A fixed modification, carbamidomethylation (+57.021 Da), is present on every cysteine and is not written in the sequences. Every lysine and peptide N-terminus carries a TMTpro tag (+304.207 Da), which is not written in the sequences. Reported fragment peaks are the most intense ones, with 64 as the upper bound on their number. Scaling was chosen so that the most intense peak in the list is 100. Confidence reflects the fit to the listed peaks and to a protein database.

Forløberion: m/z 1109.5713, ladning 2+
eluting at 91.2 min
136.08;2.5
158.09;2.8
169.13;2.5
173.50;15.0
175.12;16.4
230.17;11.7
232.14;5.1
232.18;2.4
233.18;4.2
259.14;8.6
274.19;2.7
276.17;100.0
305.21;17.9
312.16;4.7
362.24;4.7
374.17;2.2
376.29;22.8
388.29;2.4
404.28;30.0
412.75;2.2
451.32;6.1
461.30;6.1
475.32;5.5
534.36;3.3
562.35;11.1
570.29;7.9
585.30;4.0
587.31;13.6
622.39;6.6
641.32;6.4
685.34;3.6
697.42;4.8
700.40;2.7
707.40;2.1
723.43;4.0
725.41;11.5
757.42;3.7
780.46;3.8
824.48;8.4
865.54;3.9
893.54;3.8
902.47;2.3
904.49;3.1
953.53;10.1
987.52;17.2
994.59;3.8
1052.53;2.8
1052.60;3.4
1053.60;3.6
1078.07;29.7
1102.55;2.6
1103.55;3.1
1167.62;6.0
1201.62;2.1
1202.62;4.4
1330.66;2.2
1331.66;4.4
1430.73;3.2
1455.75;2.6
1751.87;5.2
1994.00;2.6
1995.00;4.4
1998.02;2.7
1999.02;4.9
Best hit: VGTYVEVDM[+15.9949]FGLPVDTR, 99%
Mods: oxidation on M9
Calculated mass: 2217.1312 Da
Matched intensity: 66%
Source protein: 1-phosphatidylinositol 4,5-bisphosphate phosphodiesterase beta-1 (Plcb1, P10687)
Precursor neutral mass: 2217.128 Da
Residues the ladder does not order: P13-D15
Peak assignments:
136.08;2.5 [immonium Y]
158.09;2.8 [y1-NH3]
169.13;2.5 [?]
173.50;15.0 [?]
175.12;16.4 [y1]
230.17;11.7 [?]
232.14;5.1 [?]
232.18;2.4 [?]
233.18;4.2 [?]
259.14;8.6 [y2-NH3]
274.19;2.7 [?]
276.17;100.0 [y2]
305.21;17.9 [whole tag]
312.16;4.7 [PVD internal]
362.24;4.7 [?]
374.17;2.2 [y3-NH3]
376.29;22.8 [a1]
388.29;2.4 [?]
404.28;30.0 [b1]
412.75;2.2 [?]
451.32;6.1 [?]
461.30;6.1 [b2]
475.32;5.5 [?]
534.36;3.3 [a3]
562.35;11.1 [b3]
570.29;7.9 [y5-NH3]
585.30;4.0 [?]
587.31;13.6 [y5]
622.39;6.6 [?]
641.32;6.4 [?]
685.34;3.6 [?]
697.42;4.8 [a4]
700.40;2.7 [y6]
707.40;2.1 [b4-H2O]
723.43;4.0 [?]
725.41;11.5 [b4]
757.42;3.7 [y7]
780.46;3.8 [?]
824.48;8.4 [b5]
865.54;3.9 [?]
893.54;3.8 [?]
902.47;2.3 [?]
904.49;3.1 [y8]
953.53;10.1 [b6]
987.52;17.2 [y9-CH4SO]
994.59;3.8 [?]
1052.53;2.8 [?]
1052.60;3.4 [b7]
1053.60;3.6 [b7 isotope]
1078.07;29.7 [?]
1102.55;2.6 [y10-CH4SO]
1103.55;3.1 [y10-CH4SO isotope]
1167.62;6.0 [b8]
1201.62;2.1 [y11-CH4SO]
1202.62;4.4 [?]
1330.66;2.2 [y12-CH4SO]
1331.66;4.4 [?]
1430.73;3.2 [?]
1455.75;2.6 [?]
1751.87;5.2 [?]
1994.00;2.6 [?]
1995.00;4.4 [?]
1998.02;2.7 [?]
1999.02;4.9 [?]

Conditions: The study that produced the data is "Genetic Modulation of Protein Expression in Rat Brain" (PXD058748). The biological material was derived from Rattus norvegicus. Experimental condition: material: whole brain. The digesting enzyme was trypsin. MS/MS on Orbitrap Fusion, fragmentation by HCD.